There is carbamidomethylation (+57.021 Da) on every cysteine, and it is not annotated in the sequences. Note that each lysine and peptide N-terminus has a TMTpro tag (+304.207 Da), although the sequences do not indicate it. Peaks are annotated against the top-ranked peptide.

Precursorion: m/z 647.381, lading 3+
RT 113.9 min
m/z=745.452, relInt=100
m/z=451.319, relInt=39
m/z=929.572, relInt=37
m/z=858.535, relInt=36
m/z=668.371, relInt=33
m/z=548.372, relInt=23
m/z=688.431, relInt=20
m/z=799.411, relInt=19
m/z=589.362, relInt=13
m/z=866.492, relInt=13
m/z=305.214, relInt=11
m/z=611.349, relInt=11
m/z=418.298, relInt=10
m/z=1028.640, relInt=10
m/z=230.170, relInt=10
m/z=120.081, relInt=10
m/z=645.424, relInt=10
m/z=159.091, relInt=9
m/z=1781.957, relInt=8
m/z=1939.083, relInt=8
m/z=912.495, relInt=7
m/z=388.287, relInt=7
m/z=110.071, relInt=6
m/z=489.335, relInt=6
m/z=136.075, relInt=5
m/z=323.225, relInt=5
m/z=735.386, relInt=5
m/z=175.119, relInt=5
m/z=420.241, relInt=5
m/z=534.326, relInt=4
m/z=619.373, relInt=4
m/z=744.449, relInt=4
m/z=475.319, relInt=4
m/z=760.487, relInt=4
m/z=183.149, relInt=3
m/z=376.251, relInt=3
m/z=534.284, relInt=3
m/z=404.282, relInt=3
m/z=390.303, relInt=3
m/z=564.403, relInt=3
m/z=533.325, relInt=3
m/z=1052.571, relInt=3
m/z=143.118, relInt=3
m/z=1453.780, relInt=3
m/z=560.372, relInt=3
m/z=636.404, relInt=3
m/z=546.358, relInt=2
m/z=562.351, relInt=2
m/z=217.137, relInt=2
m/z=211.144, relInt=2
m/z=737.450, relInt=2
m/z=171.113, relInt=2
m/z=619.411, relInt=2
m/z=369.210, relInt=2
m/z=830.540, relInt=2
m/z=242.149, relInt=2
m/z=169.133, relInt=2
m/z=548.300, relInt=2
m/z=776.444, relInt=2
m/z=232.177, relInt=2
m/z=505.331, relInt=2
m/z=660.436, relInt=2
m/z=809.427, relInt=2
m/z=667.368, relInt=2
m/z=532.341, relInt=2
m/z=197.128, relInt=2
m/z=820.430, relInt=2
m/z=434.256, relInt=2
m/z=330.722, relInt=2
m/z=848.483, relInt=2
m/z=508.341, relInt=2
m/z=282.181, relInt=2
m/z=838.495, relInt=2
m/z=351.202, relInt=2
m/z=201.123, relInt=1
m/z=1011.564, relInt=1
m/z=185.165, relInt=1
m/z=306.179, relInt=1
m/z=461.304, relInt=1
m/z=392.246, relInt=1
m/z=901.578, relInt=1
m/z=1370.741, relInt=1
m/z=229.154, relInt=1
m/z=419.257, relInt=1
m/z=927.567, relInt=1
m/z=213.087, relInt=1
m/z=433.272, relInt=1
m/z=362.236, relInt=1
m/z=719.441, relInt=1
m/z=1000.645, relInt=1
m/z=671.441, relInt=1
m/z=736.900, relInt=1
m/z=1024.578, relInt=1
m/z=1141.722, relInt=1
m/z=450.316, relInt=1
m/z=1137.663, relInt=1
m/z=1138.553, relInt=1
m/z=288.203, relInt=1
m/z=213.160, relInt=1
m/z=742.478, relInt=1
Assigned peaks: 451.319 -> y1+, 611.349 -> y2+, 306.179 -> y2++, 668.371 -> y3+, 799.411 -> y4+, 912.495 -> y5+, 1011.564 -> y6+, 362.236 -> b1+, 475.319 -> b2+, 532.341 -> b3+, 589.362 -> b4+, 688.431 -> b5+, 745.452 -> b6+, 858.535 -> b7+, 929.572 -> b8+, 1028.640 -> b9+, 1141.722 -> b10+, 660.436 -> a5+, 830.540 -> a7+, 901.578 -> a8+, 1000.645 -> a9+, 143.118 -> int LG-CO, 171.113 -> int LG, 185.165 -> int VI-CO, 213.160 -> int VI, 242.149 -> int GLA, 305.214 -> cleaved tag
Hits: {"GLGGVGLAVIMGCK": "high"}
Modified residues: only the fixed ones
Elemental formula: C73[13C]14H152N18[15N]4O22S2
Matched intensity: 58%
Bonds covered: 13 of 13
Source protein: Alcohol dehydrogenase class-3 (Adh5, P28474)
Taxon: Mus musculus
Residues whose order the peaks leave open: none

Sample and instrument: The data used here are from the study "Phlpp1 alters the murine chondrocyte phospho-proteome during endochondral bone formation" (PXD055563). Material from Mus musculus was analysed. Recorded for this sample: material: chondrocytes; extract: total protein (unenriched); fraction: 02. The enzyme used for digestion was trypsin. Instrument of acquisition: Orbitrap Fusion Lumos.